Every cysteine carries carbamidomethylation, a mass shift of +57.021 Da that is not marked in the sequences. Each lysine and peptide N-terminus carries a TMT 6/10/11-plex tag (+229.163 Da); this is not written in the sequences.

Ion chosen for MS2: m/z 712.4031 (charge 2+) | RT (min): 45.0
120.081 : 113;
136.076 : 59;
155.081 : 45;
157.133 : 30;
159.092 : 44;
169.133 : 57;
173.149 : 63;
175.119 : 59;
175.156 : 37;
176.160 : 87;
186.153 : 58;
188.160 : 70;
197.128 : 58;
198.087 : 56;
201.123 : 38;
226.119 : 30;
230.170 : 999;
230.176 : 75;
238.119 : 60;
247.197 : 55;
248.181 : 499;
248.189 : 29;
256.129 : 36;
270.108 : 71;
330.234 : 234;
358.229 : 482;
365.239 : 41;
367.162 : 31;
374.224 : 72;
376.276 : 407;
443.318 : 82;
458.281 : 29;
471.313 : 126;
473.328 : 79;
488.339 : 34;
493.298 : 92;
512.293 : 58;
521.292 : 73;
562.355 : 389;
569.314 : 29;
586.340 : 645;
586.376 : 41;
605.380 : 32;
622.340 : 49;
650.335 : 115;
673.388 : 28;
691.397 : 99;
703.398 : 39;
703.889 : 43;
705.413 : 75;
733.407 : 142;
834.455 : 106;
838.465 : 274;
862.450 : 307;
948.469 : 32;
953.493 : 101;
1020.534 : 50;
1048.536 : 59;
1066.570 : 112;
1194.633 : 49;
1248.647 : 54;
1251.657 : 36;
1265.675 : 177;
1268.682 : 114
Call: QLDFEWK
Certainty: 0.99
PTMs: only the fixed ones
Molecular formula: C62[13C]8H104N12[15N]2O17
Calculated mass: 1422.7913 Da
Precursor error: +0.2 ppm
Bonds covered: 6 of 6
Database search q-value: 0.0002
Source protein: 5'-AMP-activated protein kinase catalytic subunit alpha-2 (Prkaa2, Q09137)
Protein's organism: Rattus norvegicus
Measured neutral mass: 1422.792 Da
Residues the ladder does not order: none
Fragment assignments: y1 376.276, y2 562.355, y3 691.397, y4 838.465, y5 953.493, y6 1066.570, b1 358.229, b2 471.313, b3 586.340, b4 733.407, b5 862.450, b6 1048.536, y3-H2O 673.388, b3-NH3 569.314, a1 330.234, a2 443.318, a4 705.413, a5 834.455, a6 1020.534, precursor-H2O^2 703.398, precursor-NH3^2 703.889, imm(F) 120.081, imm(W) 159.092, intact tag 230.170

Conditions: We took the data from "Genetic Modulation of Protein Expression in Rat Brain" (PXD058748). The sample was prepared from Rattus norvegicus. Experimental condition: material: whole brain. Proteins were digested with trypsin. Fragmentation by HCD; spectra measured on Orbitrap Fusion.